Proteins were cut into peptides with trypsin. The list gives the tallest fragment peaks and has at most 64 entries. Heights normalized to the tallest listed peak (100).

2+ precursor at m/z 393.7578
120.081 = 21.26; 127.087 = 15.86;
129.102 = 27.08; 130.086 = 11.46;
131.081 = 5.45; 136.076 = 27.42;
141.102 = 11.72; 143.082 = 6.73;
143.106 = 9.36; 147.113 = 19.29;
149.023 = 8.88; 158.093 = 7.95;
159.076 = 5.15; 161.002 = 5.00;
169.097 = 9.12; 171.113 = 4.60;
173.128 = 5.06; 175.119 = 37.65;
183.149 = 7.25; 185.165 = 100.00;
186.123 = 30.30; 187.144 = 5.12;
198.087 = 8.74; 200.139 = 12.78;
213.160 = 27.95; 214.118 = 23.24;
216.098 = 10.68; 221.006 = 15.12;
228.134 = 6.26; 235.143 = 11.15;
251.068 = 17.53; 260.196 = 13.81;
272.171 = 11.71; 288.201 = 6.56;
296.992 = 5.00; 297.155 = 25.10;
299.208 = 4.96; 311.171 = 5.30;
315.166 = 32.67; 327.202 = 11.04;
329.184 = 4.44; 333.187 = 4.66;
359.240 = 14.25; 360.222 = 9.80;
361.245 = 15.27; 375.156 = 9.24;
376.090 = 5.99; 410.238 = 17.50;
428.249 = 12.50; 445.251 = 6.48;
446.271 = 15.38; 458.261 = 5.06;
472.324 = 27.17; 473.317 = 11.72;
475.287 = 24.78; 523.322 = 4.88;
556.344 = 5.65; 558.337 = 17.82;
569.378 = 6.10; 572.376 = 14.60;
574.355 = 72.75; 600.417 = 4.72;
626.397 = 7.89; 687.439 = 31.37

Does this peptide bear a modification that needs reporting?
No, none to report.

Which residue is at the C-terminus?
Residue: lysine (K).

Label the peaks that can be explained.
* 147.11 = y1
* 260.20 = y2
* 361.25 = y3
* 475.29 = y4
* 574.36 = y5
* 687.44 = y6
* 213.16 = b2
* 129.10 = y1-H2O
* 130.09 = y1-NH3
* 458.26 = y4-NH3
* 556.34 = y5-H2O
* 185.17 = a2
* 297.16 = int VNT-H2O
* 311.17 = int NTI-H2O
* 315.17 = int VNT
* 327.20 = int LVN
* 329.18 = int NTI
* 428.25 = int LVNT

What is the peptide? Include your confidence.
VLVNTIK, probability 99%

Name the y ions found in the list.
y1, y2, y3, y4, y5 and y6.